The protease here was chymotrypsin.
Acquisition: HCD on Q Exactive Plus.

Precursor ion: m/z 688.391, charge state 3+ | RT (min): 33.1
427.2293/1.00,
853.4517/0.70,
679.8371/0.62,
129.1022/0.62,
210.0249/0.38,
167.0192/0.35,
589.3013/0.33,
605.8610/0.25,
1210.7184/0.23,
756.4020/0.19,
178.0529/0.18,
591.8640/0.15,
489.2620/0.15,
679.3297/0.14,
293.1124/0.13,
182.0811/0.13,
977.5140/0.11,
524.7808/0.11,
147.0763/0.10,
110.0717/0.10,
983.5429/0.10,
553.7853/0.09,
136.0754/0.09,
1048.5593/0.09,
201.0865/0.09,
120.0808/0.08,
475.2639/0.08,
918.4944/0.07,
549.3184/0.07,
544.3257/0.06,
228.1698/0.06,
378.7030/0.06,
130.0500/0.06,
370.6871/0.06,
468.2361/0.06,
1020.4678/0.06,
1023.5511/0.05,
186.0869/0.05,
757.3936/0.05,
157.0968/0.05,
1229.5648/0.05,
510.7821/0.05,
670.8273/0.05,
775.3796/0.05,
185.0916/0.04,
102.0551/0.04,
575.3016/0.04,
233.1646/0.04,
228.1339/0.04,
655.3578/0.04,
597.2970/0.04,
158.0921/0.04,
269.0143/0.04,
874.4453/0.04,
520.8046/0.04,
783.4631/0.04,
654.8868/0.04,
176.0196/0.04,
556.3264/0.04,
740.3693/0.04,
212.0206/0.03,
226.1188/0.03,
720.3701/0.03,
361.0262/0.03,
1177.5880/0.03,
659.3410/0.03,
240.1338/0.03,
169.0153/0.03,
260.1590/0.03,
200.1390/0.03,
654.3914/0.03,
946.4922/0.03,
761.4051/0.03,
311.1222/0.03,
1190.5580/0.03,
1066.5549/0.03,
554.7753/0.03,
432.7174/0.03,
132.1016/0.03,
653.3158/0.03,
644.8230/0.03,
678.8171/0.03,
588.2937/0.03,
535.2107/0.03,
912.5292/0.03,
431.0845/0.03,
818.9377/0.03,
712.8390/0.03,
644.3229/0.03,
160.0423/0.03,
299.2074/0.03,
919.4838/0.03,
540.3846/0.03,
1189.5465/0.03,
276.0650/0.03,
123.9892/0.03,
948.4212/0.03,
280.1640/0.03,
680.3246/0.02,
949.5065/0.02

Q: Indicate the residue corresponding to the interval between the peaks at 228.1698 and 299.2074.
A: Between the peaks lies a gap of 71.0376, matching alanine (A), for which the residue mass is 71.0371.

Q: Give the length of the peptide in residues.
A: It has 18 residues.

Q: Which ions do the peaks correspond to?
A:
mz,ion
132.1016,y1 +L
544.3257,y4 +QQR
659.3410,y5 +D
756.4020,y6 +P
378.7030,y6++
853.4517,y7 +P
427.2293,y7++
1023.5511,y9 +GI
818.9377,y14++
918.4944,y16++ +AK
228.1698,b2 +VK
299.2074,b3 +A
540.3846,b5 +KI
783.4631,b7 +QD
520.8046,b9++ +KE
549.3184,b10++ +G
1210.7184,b11 +I
605.8610,b11++
654.3914,b12++ +P
949.5065,y8-NH3
475.2639,y8-NH3++
102.0551,imm. E

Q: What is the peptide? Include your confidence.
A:
1) VKAKIQDKEGIPPDQQRL | 0.99

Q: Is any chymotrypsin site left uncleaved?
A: None present.

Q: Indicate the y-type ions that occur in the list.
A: y1, y4, y5, y6, y7, y9, y14 and y16.

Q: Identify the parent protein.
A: Ubiquitin-ribosomal protein eL40 fusion protein (UBA52, P62987), residues 26 to 43 (not unique: other genes encoding it, 3).

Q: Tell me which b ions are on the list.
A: b2, b3, b5, b7, b9, b10, b11 and b12.